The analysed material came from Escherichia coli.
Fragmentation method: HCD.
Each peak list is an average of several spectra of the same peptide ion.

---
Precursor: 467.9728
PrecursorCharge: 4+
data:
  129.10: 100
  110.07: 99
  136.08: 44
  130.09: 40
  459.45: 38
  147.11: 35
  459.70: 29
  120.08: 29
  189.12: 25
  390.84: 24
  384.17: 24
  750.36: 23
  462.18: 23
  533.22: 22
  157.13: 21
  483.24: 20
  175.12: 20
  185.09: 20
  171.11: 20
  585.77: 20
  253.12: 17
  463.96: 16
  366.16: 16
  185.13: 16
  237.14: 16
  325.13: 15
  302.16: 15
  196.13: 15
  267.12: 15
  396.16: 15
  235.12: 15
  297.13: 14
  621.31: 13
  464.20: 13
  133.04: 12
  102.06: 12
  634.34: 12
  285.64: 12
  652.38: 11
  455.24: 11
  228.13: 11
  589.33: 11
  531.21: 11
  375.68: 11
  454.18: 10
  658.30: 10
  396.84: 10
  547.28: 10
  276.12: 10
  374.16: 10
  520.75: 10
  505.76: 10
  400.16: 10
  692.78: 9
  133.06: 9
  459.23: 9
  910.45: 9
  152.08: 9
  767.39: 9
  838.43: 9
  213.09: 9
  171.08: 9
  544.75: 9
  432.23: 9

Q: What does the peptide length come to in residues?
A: Number of residues: 17.

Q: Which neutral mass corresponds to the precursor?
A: Multiplying (m/z − 1.00728) by 4 gives a neutral mass of 1867.862 Da.

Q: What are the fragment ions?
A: 102.06 immonium E, 110.07 immonium H, 120.08 immonium F, 129.10 y1-H2O, 130.09 y1-NH3, 147.11 y1, 237.14 b2, 285.64 b5(2+), 366.16 b3-H2O, 384.17 b3, 455.24 a4, 483.24 b4, 520.75 y9(2+), 767.39 y6, 838.43 y7

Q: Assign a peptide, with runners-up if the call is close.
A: HVM[Oxidation]VSTGTSDADFEKTK (0.99)

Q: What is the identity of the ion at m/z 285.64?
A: For m/z 285.64, the assignment is b5(2+): the first 5 residues (HVMVS), charge 2+.

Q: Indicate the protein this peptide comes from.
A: GMP reductase (guaC, P60560), residues 98 to 114.

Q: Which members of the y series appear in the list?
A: y1, y6, y7 and y9.

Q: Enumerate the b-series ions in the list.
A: b2, b3, b4 and b5.